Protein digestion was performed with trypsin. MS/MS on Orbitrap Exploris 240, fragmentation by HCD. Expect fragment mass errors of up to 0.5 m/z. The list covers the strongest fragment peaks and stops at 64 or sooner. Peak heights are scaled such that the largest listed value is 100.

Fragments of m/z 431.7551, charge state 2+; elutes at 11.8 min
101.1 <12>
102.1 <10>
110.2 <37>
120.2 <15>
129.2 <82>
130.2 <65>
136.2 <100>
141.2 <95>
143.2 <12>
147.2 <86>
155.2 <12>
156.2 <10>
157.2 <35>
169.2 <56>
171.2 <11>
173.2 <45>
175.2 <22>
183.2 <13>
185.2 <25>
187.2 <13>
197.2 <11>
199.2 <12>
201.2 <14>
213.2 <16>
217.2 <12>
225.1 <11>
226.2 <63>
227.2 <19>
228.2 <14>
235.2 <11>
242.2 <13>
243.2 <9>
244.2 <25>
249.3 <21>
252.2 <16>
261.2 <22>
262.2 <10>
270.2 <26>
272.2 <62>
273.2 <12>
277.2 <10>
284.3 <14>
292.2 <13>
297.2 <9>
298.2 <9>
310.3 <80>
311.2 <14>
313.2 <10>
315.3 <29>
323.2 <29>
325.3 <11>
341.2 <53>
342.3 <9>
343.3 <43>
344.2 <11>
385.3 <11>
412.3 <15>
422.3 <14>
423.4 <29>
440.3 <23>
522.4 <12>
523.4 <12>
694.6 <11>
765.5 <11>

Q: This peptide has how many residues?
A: The peptide has 8 residues.

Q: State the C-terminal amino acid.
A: Lysine, symbol K.

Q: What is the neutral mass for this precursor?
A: By the relation M = (m/z − 1.00728) × 2, M is 861.496 Da.

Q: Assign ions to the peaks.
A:
147.2 → y1
310.3 → y2
522.4 → y4
694.6 → y6
765.5 → y7
169.2 → b2
270.2 → b3
341.2 → b4
440.3 → b5
129.2 → y1-H2O
292.2 → y2-H2O
252.2 → b3-H2O
323.2 → b4-H2O
422.3 → b5-H2O
141.2 → a2
242.2 → a3
136.2 → imm. Y

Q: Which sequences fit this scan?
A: PATAVIYK
Confidence in the match: 99%
Could also be: none found